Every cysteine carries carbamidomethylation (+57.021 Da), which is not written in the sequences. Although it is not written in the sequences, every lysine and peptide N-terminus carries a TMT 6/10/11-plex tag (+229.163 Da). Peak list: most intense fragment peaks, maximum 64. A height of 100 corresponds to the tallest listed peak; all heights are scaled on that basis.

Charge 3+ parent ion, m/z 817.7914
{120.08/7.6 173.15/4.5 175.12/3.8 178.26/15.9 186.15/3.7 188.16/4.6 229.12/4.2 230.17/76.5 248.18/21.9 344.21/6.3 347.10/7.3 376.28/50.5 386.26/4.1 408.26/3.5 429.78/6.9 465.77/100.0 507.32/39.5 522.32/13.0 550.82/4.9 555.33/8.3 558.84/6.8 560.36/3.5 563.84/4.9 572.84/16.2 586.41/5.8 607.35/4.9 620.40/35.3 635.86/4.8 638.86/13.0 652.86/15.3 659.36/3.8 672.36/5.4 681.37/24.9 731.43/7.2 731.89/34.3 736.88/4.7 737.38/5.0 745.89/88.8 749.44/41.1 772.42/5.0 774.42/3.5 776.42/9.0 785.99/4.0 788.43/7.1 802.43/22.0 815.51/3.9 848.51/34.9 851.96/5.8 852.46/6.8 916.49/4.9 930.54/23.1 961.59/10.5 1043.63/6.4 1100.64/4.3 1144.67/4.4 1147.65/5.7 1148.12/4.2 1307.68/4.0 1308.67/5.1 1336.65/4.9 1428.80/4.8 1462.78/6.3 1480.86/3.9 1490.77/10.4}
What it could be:
1) NKNDLTCGEIVELMK (confidence 99%)
PTMs: only the fixed ones | Monoisotopic mass: 2450.3482 Da | Error: +1.7 ppm | Intensity explained: 76% | Bond coverage: 13 of 14 | Protein match: Caspase-3 (CASP 3, C4PFX6) | Residues: 87-101 | Taxon: Cricetulus griseus | Neutral mass: 2450.352 Da | Order not fixed by the main ion series: K2-N3
Fragment annotation:
mz,ion
376.28,y1+
507.32,y2+
620.40,y3+
749.44,y4+
848.51,y5+
961.59,y6+
1147.65,y8+
1307.68,y9+
344.21,b1+
815.51,b3+
408.26,b3++
930.54,b4+
465.77,b4++
1043.63,b5+
522.32,b5++
1144.67,b6+
572.84,b6++
652.86,b7++
681.37,b8++
1490.77,b9+
745.89,b9++
802.43,b10++
851.96,b11++
916.49,b12++
731.43,y4-H2O+
563.84,b6-H2O++
672.36,b8-H2O++
736.88,b9-H2O++
737.38,b9-NH3++
1462.78,a9+
229.12,int. DL
347.10,int. CGE
230.17,whole tag
852.46,b11++ M+1

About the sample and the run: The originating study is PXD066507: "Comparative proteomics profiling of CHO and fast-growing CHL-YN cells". organism=Cricetulus griseus. Conditions of this sample: tmt channels: CHO-K1-IgG cells, CHL-YN-IgG cells, lung tissue (triplicates); fraction: 12. Proteolysis was carried out with trypsin. The peptide ions were fragmented by HCD; the mass spectrometer was Orbitrap Fusion Lumos.